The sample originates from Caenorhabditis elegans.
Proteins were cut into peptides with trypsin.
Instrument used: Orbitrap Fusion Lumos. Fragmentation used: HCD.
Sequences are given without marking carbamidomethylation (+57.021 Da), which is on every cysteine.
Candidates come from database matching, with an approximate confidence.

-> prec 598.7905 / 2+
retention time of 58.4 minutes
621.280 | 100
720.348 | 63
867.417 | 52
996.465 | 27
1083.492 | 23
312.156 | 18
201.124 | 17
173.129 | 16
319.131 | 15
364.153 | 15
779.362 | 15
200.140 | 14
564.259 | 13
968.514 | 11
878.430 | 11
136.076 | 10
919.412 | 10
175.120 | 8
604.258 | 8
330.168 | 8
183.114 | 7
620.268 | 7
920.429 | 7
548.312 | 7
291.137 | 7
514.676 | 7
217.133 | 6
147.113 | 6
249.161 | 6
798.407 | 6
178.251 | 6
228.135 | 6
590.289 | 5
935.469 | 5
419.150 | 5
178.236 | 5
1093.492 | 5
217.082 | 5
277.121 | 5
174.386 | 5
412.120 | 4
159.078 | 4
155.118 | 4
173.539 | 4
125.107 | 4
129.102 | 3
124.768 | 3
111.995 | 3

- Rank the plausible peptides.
  LSEFVGCQTR
Certainty: very high

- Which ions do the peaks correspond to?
  621.28 y5
720.35 y6
867.42 y7
996.47 y8
1083.49 y9
312.16 b3-H2O
201.12 b2
173.13 a2
364.15 int. SEF
564.26 y4
175.12 y1
604.26 y5-NH3
330.17 b3
183.11 b2-H2O
217.08 int. SE
277.12 int. EF

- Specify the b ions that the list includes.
  b2 and b3.

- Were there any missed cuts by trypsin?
  No missed cleavages.

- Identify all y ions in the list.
  y1, y4, y5, y6, y7, y8 and y9.